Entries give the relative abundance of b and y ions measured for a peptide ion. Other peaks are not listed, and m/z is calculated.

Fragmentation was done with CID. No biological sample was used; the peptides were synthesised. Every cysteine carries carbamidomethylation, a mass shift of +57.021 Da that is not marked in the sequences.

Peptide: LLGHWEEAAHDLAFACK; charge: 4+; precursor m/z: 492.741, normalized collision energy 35
227.175 3 b2
378.181 1 y3
420.532 3 b11+++
458.226 3 b12+++
481.905 1 b13+++
516.750 1 y9++
525.249 3 y4
552.269 2 y10++
562.256 3 y14+++
581.263 100 y15+++
596.286 3 y5
616.790 3 y11++
618.958 42 y16+++
630.294 3 b11++
681.311 2 y12++
686.836 2 b12++
722.354 3 b13++
774.351 4 y13++

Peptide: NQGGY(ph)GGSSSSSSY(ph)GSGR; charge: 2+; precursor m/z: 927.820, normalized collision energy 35
300.130 3 b3
319.172 9 y3
357.152 12 b4
376.194 39 y4
484.179 2 y9++
571.211 3 y11++
600.181 32 b5
619.224 24 y5
628.233 4 y13++
657.203 19 b6
706.256 60 y6
714.224 12 b7
749.748 9 y14++
778.259 13 y15++
793.288 64 y7
801.256 11 b8
806.769 81 y16++
870.799 36 y17++
880.320 100 y8
888.288 20 b9
967.352 67 y9
975.320 21 b10
1054.384 69 y10
1062.352 4 b11
1141.416 45 y11
1149.384 9 b12
1198.437 20 y12
1236.417 12 b13
1255.459 98 y13
1479.446 13 b14
1498.488 9 y14
1536.468 3 b15
1555.510 25 y15
1612.531 64 y16
1623.500 5 b16
1680.521 5 b17

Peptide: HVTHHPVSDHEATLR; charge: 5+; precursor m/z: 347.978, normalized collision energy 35
169.595 8 b3++
175.119 14 y1
195.129 3 y3++
204.772 2 b5+++
237.135 3 b2
238.124 2 b4++
270.145 27 b7+++
281.144 5 y7+++
288.203 24 y2
295.169 3 y5++
299.156 3 b8+++
306.654 47 b5++
310.154 3 y8+++
338.182 17 b3
355.180 2 b6++
363.698 19 y6++
375.528 100 y10+++
383.185 32 b10+++
389.251 20 y3
404.714 5 b7++
421.212 14 y7++
426.199 17 b11+++
449.878 8 b12+++
460.288 19 y4
464.728 86 y8++
466.901 5 y12+++
475.241 24 b4
483.560 3 b13+++
505.744 14 b9++
514.262 7 y9++
574.273 2 b10++
589.330 8 y5

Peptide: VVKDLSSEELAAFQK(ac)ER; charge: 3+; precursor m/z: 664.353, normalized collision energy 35
199.144 1 b2
301.666 2 y4++
304.162 21 y2
327.239 2 b3
375.201 20 y5++
410.719 12 y6++
442.266 1 b4
446.238 9 y7++
474.267 62 y3
494.253 6 b9++
502.780 4 y8++
550.795 25 b10++
555.350 4 b5
567.301 2 y9++
586.314 34 b11++
602.326 60 y4
621.832 43 b12++
631.822 3 y10++
642.382 4 b6
695.367 26 b13++
718.854 3 y12++
749.394 100 y5
759.396 48 b14++
820.431 58 y6
832.910 1 y14++
844.449 38 b15++
858.457 3 b8
891.468 24 y7
896.957 4 y15++
908.970 57 b16++
987.499 8 b9
1004.552 1 y8
1100.583 7 b10
1171.620 9 b11
1242.658 11 b12
1389.726 3 b13

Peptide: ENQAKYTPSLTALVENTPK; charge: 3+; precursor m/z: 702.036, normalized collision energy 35
244.093 15 b2
286.145 3 b5++
294.653 2 y5++
344.187 3 y6++
345.213 12 y3
372.151 2 b3
400.729 5 y7++
418.201 2 b7++
436.248 3 y8++
443.188 3 b4
459.256 22 y4
486.772 7 y9++
510.243 3 b9++
543.314 4 y10++
566.785 9 b10++
571.283 19 b5
586.830 4 y11++
588.299 80 y5
617.309 18 b11++
635.356 100 y12++
652.828 26 b12++
687.367 99 y6
709.370 8 b13++
734.347 14 b6
758.904 39 b14++
767.412 8 y14++
800.451 85 y7
823.425 13 b15++
831.459 5 y15++
835.394 27 b7
871.488 37 y8
880.447 7 b16++
930.971 46 b17++
932.447 21 b8
972.536 21 y9
979.497 3 b18++
1019.479 2 b9
1085.620 3 y10
1132.563 5 b10
1269.705 2 y12

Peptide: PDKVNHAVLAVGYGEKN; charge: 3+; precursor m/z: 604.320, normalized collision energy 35
213.087 3 b2
261.156 5 y2
305.645 1 y5++
341.182 1 b3
346.180 3 b6++
381.698 15 b7++
383.690 4 y7++
390.198 2 y3
419.209 1 y8++
431.233 53 b8++
440.250 2 b4
447.220 16 y4
475.751 4 y9++
487.775 36 b9++
523.293 88 b10++
554.293 6 b5
560.803 15 y11++
572.827 52 b11++
610.283 12 y5
629.333 2 y12++
667.305 66 y6
682.870 34 b13++
686.354 2 y13++
691.352 5 b6
711.380 6 b14++
735.889 5 y14++
762.389 9 b7
766.373 33 y7
775.902 49 b15++
799.936 13 y15++
837.410 27 y8
839.949 100 b16++
857.450 4 y16++
861.458 6 b8
950.494 24 y9
974.542 3 b9
1045.579 4 b10
1049.563 11 y10
1120.600 2 y11
1144.647 2 b11

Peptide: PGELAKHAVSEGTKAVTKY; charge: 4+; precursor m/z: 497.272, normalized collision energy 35
155.081 3 b2
182.081 11 y1
284.124 7 b3
310.176 3 y2
355.216 4 y6++
367.203 4 b7++
392.872 2 b12+++
397.208 7 b4
402.722 12 b8++
405.740 2 y7++
411.224 7 y3
426.554 2 b13+++
434.250 18 y8++
452.256 16 b9++
464.249 100 y13+++
468.245 11 b5
469.253 8 b14+++
506.947 2 y14+++
510.292 6 y4
525.954 3 b16+++
530.626 5 y15+++
542.288 10 y10++
559.637 3 b17+++
560.293 18 b11++
568.321 10 y16+++
581.329 16 y5
588.804 4 b12++
591.822 10 y11++
596.340 27 b6
602.335 51 b18+++
611.335 8 y17+++
627.340 31 y12++
630.342 76 y18+++
639.328 4 b13++
695.870 23 y13++
703.375 6 b14++
709.424 7 y6
738.894 2 b15++
759.917 2 y14++
788.428 6 b16++
795.436 2 y15++
810.472 1 y7
838.952 11 b17++
851.978 2 y16++
867.493 2 y8
903.505 3 b9
1083.568 1 y10

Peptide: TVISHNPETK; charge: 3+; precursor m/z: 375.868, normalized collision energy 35
201.123 12 b2
248.160 2 y2
363.182 3 y6++
406.698 3 y7++
463.241 100 y8++
512.775 2 y9++

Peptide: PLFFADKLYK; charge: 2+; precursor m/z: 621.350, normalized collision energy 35
211.144 23 b2
310.176 10 y2
358.213 23 b3
423.260 9 y3
442.747 3 y7++
505.281 8 b4
516.282 50 y8++
548.297 5 b9++
551.355 38 y4
572.824 31 y9++
576.318 8 b5
666.382 14 y5
691.345 27 b6
737.419 38 y6
819.440 7 b7
884.488 59 y7
932.524 14 b8
1031.556 100 y8
1095.587 23 b9
1144.640 8 y9

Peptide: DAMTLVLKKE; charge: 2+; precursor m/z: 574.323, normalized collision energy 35
187.071 10 b2
276.155 45 y2
318.112 15 b3
365.247 3 y6++
404.250 43 y3
415.771 23 y7++
419.159 28 b4
436.749 3 b8++
481.291 92 y8++
500.797 12 b9++
516.810 68 y9++
517.334 100 y4
532.244 33 b5
616.403 95 y5
631.312 45 b6
729.487 78 y6
744.396 32 b7
830.535 92 y7
872.491 7 b8
961.575 17 y8
1000.586 25 b9

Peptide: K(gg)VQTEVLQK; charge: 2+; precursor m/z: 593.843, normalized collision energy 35
244.166 12 y4++
275.171 14 y2
286.164 3 b4++
342.214 37 b2
359.211 8 y6++
388.255 38 y3
400.219 3 b6++
423.240 4 y7++
456.761 7 b7++
470.272 37 b3
472.774 8 y8++
487.324 32 y4
520.790 6 b8++
571.320 44 b4
616.366 14 y5
700.362 23 b5
717.414 50 y6
799.431 38 b6
845.473 100 y7
912.515 35 b7
944.541 12 y8
1040.573 38 b8

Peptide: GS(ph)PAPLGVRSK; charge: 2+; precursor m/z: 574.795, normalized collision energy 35
234.145 2 y2
378.740 9 y7++
390.246 5 y3
393.117 4 b4
462.785 100 y9++
489.314 3 y4
501.742 3 b10++
546.336 13 y5
603.254 1 b6
659.420 1 y6
756.473 27 y7
759.344 1 b8
827.510 3 y8
915.445 1 b9
1002.477 5 b10

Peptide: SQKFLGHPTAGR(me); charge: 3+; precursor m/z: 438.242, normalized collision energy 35
189.135 3 y1
216.098 14 b2
246.156 3 y2
258.150 46 y5++
302.676 3 b5++
317.193 10 y3
326.680 9 y6++
331.187 1 b6++
344.193 4 b3
355.191 7 y7++
399.716 36 b7++
411.733 20 y8++
418.241 21 y4
485.267 51 y9++
491.261 6 b4
498.767 19 b9++
515.294 54 y5
534.285 4 b10++
549.314 100 y10++
562.796 3 b11++
604.345 3 b5
613.344 1 y11++
661.367 3 b6
798.426 19 b7

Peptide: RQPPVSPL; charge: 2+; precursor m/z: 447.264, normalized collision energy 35
229.155 83 y2
285.167 17 b2
316.187 32 y3
382.220 13 b3
512.308 2 y5
578.341 37 b5
609.361 18 y6
665.373 100 b6